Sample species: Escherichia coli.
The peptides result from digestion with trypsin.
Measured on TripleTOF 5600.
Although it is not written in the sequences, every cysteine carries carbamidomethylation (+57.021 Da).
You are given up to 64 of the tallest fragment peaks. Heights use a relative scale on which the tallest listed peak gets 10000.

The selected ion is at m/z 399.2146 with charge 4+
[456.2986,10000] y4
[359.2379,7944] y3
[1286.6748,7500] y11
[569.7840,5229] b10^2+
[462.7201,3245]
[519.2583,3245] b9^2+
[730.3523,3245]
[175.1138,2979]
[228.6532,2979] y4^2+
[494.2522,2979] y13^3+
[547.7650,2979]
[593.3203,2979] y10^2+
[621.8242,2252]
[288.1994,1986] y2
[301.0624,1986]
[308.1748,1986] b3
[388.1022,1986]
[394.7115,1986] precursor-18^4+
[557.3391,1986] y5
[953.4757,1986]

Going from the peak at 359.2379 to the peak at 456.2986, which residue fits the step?
The gap amounts to 97.0607; the matching residue is proline (P) at residue mass 97.0528.

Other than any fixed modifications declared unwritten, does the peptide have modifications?
No, nothing to report.

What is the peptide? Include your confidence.
IGHTVEREDTPAIR
Confidence: 0.99
Other candidates: none in contention

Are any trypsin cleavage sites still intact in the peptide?
No cut occurred after R7, so the count is 1.